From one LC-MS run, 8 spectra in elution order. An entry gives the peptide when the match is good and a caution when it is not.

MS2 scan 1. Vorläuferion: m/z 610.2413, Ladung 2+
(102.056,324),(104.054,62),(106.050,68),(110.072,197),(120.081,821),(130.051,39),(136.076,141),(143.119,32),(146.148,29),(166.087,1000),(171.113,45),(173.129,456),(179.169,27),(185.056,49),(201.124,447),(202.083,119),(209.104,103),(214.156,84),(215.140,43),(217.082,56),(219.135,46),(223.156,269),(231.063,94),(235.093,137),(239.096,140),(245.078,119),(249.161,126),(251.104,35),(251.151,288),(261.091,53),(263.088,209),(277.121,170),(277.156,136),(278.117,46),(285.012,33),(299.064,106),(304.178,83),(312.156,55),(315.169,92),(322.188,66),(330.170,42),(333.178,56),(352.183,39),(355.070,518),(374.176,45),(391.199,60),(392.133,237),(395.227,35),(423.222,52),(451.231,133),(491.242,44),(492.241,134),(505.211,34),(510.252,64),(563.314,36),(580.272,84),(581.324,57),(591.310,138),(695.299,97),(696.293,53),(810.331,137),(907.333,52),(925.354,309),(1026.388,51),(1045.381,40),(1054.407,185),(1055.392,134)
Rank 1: HIAEEDDDEF
Est. probability: 0.99
Modifications: none | Formula: C51H70N12O23 | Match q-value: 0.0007 | From protein: PCI domain-containing protein (AXG93_4170s1120, A0A176VMY3) | Protein's organism: Marchantia polymorpha | Neutral mass: 1218.468 Da
Labelled peaks: E immonium = 102.056; H immonium = 110.072; F immonium = 120.081; y1 = 166.087; int(ED-28) = 217.082; a2 = 223.156; int(DD) = 231.063; int(ED) = 245.078; b2 = 251.151; y2-18 = 277.121; b3-18 = 304.178; b3 = 322.188; b4 = 451.231; b5 = 580.272; b6 = 695.299; b7 = 810.331; b8 = 925.354; b9 = 1054.407

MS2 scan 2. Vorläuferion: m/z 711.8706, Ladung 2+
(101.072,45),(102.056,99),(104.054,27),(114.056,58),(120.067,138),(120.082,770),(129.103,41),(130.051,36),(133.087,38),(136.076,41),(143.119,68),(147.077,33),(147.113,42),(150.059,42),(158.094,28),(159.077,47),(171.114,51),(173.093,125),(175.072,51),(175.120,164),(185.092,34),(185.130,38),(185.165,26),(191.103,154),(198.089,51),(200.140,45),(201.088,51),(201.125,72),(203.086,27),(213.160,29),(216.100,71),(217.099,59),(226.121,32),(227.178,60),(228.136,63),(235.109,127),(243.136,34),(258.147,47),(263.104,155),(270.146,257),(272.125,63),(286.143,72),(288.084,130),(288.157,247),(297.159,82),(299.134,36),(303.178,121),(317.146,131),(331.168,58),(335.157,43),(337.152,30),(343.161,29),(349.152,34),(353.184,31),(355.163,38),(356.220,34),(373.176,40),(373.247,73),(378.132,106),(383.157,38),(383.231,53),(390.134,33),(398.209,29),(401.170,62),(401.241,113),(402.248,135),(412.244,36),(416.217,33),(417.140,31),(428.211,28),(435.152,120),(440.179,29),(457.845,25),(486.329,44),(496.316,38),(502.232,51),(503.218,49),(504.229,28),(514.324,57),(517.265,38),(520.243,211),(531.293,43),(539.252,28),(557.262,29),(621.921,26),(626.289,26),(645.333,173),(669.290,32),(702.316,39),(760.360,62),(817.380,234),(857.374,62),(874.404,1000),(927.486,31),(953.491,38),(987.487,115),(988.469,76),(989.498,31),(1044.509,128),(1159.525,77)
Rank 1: unidentified
Neutral mass: 1421.727 Da
Seems to contain ions of: FDDGLGGDNEVQR [z=2] - y1 = 175.120; b2 = 263.104; y2 = 303.178; b3 = 378.132; y3 = 402.248; b4 = 435.152; y5 = 645.333; y6 = 760.360; y7 = 817.380; y8 = 874.404; y9 = 987.487; y10 = 1044.509

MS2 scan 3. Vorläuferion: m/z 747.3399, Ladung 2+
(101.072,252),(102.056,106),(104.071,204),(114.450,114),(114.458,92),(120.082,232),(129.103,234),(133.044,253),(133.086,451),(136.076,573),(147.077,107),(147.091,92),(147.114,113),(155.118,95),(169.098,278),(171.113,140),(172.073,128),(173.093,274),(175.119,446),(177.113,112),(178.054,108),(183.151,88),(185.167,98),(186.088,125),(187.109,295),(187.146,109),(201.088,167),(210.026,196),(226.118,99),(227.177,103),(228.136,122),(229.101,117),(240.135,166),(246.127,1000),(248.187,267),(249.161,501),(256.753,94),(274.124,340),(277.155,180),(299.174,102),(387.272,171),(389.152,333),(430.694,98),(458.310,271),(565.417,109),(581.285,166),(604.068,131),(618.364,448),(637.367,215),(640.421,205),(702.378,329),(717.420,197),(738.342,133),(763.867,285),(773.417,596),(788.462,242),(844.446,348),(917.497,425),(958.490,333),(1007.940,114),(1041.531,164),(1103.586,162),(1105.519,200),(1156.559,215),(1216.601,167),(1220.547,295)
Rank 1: C(cam)LDM(ox)NAAEDAIVR
Est. probability: 0.99
Modifications: carbamidomethylation on C1 and oxidation on M4 | Formula: C59H100N18O23S2 | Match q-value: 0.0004 | From protein: Thiamine thiazole synthase, chloroplastic (THI1, A0A176WS53) | Protein's organism: Marchantia polymorpha | Neutral mass: 1492.665 Da
Labelled peaks: E immonium = 102.056; a1 = 133.044; y1 = 175.119; a2 = 246.127; b2 = 274.124; y3 = 387.272; b3 = 389.152; y4 = 458.310; y6 = 702.378; precursor-18^2+ = 738.342; y7 = 773.417; y8 = 844.446; y9 = 958.490; y10-64 = 1041.531; y10 = 1105.519; y11-64 = 1156.559; y11 = 1220.547

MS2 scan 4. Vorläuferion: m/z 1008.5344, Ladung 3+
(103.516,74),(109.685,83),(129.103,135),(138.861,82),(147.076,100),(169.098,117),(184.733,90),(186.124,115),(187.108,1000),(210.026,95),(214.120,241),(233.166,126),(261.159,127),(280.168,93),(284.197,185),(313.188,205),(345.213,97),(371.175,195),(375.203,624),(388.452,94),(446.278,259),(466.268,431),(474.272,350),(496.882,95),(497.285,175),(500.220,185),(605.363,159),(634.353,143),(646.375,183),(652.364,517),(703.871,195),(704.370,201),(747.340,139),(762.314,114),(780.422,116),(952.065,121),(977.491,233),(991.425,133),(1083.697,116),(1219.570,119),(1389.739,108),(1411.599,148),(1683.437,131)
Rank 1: not identified
Neutral mass: 3022.581 Da

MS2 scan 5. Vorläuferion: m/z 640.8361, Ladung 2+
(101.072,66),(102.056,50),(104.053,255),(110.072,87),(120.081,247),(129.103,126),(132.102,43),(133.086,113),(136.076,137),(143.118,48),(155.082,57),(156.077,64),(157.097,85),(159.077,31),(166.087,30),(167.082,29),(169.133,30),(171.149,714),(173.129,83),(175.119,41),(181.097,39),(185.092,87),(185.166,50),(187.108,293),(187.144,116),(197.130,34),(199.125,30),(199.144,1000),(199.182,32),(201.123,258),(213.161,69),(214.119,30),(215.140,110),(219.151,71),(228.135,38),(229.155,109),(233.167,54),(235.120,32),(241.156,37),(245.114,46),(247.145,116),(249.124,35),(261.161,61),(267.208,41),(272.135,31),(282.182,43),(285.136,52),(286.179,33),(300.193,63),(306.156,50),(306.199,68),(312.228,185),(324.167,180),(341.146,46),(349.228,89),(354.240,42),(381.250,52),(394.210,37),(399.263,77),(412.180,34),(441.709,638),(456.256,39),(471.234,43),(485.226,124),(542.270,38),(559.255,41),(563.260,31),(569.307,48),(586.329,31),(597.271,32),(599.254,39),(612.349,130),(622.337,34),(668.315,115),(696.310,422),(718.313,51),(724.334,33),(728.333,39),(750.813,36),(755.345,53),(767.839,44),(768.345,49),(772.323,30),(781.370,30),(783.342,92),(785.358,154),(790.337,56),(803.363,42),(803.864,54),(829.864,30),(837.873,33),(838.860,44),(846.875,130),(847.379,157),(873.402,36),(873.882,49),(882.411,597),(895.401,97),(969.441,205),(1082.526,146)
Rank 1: VVIDAISNYMR
Est. probability: 0.70
Neutral mass: 1279.658 Da
Labelled peaks: M immonium = 104.053; Y immonium = 136.076; a2 = 171.149; y1 = 175.119; b2 = 199.144; y2 = 306.156; b3 = 312.228; y8^2+ = 485.226; y8 = 969.441; y9 = 1082.526

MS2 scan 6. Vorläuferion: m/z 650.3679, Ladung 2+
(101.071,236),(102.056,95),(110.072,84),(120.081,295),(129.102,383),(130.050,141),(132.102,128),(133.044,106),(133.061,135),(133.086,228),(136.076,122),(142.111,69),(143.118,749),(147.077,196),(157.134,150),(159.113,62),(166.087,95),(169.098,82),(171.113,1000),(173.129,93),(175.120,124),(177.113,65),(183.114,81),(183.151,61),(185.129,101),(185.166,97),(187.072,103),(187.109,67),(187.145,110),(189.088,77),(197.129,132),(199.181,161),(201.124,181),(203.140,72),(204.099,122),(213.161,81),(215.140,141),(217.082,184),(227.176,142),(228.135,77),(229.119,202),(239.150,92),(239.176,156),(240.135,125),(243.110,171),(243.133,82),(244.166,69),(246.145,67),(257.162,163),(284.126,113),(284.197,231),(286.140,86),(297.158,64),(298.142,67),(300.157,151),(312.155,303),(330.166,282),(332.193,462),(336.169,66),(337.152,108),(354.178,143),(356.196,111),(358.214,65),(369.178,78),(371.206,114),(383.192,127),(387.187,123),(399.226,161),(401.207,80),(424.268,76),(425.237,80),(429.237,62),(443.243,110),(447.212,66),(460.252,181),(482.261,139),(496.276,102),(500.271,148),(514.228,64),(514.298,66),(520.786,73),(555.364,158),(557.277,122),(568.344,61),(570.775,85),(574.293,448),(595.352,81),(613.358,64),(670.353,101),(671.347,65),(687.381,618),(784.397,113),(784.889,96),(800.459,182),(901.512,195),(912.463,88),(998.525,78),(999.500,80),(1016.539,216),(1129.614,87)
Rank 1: ELVGTLVDAVQR
Est. probability: 0.90
Modifications: none | Formula: C56H98N16O19 | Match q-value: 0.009 | Neutral mass: 1298.721 Da
Labelled peaks: Q immonium = 101.071; a1 = 102.056; y1 = 175.120; a2 = 215.140; b2 = 243.133; b4 = 399.226; b5-18 = 482.261; b5 = 500.271; y10-17^2+ = 520.786; b6-18 = 595.352; b6 = 613.358; y6-17 = 670.353; y6 = 687.381; y7 = 800.459; y8 = 901.512

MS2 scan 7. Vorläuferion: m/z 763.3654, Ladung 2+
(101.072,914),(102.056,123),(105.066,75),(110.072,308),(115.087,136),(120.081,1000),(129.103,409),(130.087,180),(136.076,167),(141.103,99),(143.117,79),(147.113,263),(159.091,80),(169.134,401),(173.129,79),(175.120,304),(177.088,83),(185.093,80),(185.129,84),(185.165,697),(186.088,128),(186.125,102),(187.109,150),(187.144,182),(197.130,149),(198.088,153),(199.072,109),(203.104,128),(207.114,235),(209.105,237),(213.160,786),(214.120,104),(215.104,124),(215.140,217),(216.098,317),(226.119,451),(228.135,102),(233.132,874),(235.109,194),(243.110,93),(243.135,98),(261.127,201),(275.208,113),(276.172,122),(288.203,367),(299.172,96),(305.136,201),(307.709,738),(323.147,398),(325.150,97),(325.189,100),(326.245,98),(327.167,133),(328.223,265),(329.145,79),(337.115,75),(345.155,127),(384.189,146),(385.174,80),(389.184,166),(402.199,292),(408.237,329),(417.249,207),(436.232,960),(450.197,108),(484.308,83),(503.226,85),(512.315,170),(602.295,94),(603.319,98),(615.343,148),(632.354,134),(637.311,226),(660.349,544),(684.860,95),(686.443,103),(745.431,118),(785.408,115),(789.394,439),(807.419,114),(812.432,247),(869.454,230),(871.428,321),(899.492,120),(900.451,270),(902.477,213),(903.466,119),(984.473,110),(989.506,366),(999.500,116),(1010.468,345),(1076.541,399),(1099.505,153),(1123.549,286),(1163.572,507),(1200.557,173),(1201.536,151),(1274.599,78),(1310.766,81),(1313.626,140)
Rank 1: FSQSSSLEGWELR
Est. probability: 0.99
Modifications: none | Formula: C67H100N18O23 | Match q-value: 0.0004 | From protein: NAD(P)-binding domain-containing protein (Mp_3g04800, A0AAF6AXH3) | Protein's organism: Marchantia polymorpha | Neutral mass: 1524.716 Da
Labelled peaks: Q immonium = 101.072; E immonium = 102.056; F immonium = 120.081; W immonium = 159.091; y1 = 175.120; a2 = 207.114; b2 = 235.109; y2 = 288.203; b3-18 = 345.155; y3 = 417.249; b4 = 450.197; y4 = 603.319; y11-18^2+ = 637.311; y5 = 660.349; y6 = 789.394; y7 = 902.477; y8 = 989.506; y9 = 1076.541; y10 = 1163.572; y11-17 = 1274.599

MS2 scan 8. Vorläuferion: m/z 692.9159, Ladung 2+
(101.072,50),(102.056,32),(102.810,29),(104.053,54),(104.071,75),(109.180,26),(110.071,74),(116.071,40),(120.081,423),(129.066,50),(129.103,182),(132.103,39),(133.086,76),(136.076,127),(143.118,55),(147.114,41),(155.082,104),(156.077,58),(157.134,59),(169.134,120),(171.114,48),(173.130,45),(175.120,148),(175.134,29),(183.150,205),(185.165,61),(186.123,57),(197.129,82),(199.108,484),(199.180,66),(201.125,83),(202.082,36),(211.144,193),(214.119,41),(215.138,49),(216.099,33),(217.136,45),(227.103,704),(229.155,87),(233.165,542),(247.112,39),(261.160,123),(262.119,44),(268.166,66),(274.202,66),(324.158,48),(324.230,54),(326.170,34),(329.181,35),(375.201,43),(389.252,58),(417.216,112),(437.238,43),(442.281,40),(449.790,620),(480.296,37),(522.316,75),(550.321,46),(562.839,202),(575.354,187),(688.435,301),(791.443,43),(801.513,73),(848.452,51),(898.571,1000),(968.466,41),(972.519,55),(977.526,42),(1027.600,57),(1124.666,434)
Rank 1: FIPEPILSVITR
Est. probability: 0.99
Modifications: none | Formula: C66H109N15O17 | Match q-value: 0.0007 | From protein: mitogen-activated protein kinase kinase (Mp_1g20240, A0AAF6AS73) | Protein's organism: Marchantia polymorpha | Neutral mass: 1383.817 Da
Labelled peaks: E immonium = 102.056; F immonium = 120.081; int(LS-28) = 173.130; y1 = 175.120; int(IP-28) = 183.150; int(IT-18) = 197.129; int(PE-28) = 199.108; int(LS) = 201.125; int(IP) = 211.144; int(IT) = 215.138; int(PE) = 227.103; a2 = 233.165; b2 = 261.160; int(PEP) = 324.158; int(PIL) = 324.230; y3 = 389.252; int(IPEP) = 437.238; y8^2+ = 449.790; int(PEPIL) = 550.321; y10^2+ = 562.839; y5 = 575.354; y6 = 688.435; y7 = 801.513; y8 = 898.571; y10 = 1124.666

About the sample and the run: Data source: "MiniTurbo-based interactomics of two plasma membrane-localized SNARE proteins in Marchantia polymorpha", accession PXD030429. Taxonomy: Marchantia polymorpha. The study sets up miniTurbo-based proximity biotin labelling in the liverwort Marchantia polymorpha, using the plasma membrane SNARE proteins MpSYP12A and MpSYP13B as baits. Streptavidin pulldowns are compared with a Myc co-immunoprecipitation approach to identify candidate interactors of each SNARE. Streptavidin or Myc-Trap pulldown, on-bead trypsin digestion, stage-tip desalting; nanoLC C18 (EASY-nLC) coupled to Q Exactive (Plus), DDA Top10/Top15 HCD. Proteins were subjected to digestion with trypsin. The fragmentation method was HCD, and the measurements were made on Q Exactive.